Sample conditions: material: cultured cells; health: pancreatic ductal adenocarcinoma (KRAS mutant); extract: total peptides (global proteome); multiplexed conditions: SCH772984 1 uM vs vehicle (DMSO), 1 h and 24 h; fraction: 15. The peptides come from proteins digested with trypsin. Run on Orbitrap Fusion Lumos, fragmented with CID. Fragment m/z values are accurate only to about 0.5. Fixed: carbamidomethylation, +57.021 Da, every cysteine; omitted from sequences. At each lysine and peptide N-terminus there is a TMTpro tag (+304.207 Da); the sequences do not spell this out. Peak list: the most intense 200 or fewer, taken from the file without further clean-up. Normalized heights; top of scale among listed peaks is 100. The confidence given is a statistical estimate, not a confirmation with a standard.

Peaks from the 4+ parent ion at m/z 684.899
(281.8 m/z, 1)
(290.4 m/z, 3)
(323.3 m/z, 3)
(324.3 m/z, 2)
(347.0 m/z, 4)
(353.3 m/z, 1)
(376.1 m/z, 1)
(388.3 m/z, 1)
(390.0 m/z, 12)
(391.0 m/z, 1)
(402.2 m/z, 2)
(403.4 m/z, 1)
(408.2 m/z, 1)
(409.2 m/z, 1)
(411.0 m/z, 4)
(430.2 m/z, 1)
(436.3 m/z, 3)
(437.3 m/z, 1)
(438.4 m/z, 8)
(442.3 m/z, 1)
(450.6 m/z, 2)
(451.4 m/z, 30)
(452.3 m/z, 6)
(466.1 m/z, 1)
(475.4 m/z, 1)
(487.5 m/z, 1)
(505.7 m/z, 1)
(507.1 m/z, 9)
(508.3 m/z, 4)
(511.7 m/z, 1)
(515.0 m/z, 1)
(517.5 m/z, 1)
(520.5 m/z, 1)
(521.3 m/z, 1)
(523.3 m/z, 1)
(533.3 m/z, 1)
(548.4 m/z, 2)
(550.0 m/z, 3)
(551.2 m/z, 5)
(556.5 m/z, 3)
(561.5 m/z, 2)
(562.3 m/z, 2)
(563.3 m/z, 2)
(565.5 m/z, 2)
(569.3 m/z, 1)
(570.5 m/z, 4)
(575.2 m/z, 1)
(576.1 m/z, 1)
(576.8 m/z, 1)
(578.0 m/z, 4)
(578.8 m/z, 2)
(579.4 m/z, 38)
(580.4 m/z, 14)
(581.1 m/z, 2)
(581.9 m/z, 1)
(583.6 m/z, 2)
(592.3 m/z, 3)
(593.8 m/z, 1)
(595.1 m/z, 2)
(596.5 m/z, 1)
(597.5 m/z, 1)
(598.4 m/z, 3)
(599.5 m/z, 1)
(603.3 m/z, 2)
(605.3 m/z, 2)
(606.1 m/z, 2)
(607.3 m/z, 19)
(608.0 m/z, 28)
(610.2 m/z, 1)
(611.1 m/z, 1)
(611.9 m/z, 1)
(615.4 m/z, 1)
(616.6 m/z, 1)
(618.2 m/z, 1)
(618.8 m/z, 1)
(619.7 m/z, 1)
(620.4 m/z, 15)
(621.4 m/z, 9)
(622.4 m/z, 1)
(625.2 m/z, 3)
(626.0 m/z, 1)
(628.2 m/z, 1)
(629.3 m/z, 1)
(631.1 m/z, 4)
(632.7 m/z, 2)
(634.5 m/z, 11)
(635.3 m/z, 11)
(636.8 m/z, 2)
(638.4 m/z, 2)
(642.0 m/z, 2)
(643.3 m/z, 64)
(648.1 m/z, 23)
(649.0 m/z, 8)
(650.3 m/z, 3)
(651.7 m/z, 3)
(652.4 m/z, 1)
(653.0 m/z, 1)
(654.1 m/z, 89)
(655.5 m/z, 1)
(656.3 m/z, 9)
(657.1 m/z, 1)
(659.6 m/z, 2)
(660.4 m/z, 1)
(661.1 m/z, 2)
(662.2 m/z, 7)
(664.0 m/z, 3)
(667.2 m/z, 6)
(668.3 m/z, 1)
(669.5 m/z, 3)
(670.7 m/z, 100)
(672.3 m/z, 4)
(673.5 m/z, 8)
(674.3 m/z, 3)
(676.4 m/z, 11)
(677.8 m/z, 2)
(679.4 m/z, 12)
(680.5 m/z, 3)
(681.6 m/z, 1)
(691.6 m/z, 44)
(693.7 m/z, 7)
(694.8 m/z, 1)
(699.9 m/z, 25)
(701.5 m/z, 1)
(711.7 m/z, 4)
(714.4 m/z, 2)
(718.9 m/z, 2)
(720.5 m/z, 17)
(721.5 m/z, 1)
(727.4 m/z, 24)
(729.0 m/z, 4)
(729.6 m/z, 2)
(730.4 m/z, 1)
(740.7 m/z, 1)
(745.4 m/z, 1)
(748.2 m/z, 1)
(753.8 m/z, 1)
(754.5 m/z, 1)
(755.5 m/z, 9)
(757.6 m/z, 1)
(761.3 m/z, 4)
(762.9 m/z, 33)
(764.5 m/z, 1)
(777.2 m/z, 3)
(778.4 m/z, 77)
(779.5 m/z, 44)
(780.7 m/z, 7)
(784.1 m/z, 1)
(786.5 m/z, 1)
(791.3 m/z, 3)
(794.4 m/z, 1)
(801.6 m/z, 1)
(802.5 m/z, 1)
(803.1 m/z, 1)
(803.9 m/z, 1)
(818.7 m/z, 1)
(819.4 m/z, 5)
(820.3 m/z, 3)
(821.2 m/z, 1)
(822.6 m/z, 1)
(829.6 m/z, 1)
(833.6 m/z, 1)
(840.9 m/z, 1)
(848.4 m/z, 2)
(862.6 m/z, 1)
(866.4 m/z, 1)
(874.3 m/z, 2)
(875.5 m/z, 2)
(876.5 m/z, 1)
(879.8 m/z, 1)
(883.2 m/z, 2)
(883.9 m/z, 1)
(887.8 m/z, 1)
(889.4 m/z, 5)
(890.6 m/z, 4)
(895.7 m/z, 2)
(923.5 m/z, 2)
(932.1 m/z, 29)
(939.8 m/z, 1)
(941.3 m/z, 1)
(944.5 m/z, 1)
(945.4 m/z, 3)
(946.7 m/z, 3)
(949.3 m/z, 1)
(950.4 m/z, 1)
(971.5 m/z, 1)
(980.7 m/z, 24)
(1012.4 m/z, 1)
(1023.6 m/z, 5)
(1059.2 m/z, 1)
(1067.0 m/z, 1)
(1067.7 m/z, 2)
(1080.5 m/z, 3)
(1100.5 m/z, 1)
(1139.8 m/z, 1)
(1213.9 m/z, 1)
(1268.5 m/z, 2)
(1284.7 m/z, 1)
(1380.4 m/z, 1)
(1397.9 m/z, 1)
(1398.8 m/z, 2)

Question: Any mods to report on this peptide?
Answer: Nope.

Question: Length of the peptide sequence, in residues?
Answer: The peptide is 18 residues long.

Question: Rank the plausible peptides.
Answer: FINVPPQIALPMYQQLQK
Certainty: almost certain
Also possible: n/a

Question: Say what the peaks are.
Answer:
| m/z | ion |
|---|---|
| 451.4 | y1+ |
| 579.4 | y2+ |
| 670.7 | y8++ |
| 727.4 | y9++ |
| 762.9 | y10++ |
| 883.2 | y12++ |
| 679.4 | b3+ |
| 778.4 | b4+ |
| 390.0 | b4++ |
| 438.4 | b5++ |
| 643.3 | b9++ |
| 699.9 | b10++ |
| 580.4 | y2+ isotope |
| 680.5 | b3+ isotope |
| 779.5 | b4+ isotope |

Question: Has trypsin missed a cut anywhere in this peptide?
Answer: Zero.

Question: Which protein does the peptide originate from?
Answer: BRCA2 and CDKN1A-interacting protein (BCCIP, Q9P287), residues 184 to 201.